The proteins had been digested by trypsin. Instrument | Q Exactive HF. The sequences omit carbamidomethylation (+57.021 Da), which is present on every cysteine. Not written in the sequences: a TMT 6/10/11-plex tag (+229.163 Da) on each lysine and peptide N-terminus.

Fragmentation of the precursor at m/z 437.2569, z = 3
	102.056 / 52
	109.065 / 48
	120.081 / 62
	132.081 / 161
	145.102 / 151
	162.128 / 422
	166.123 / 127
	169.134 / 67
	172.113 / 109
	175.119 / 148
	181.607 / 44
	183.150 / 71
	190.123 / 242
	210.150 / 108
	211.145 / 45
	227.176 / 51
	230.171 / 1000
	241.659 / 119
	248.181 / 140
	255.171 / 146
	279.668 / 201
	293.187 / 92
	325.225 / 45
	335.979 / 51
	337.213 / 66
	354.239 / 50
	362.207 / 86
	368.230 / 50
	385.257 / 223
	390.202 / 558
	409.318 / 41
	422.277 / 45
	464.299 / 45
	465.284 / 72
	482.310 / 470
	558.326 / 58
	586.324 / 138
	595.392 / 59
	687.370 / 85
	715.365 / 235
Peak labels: y(1) (175.12); y(3) (385.26); y(4) (482.31); y(4)++ (241.66); y(5) (595.39); b(1) (390.20); b(3) (586.32); b(4) (715.37); y(3)-NH3 (368.23); y(4)-H2O (464.30); y(4)-NH3 (465.28); a(1) (362.21); a(3) (558.33); a(4) (687.37); Imm-E (102.06); intact tag (230.17)
Sequence: CPVEIPPIR (99%)
Chemical formula: C56[13C]4H101N14[15N]O15S
Calculated monoisotopic mass: 1308.7427 Da
Observed mass: 1308.749 Da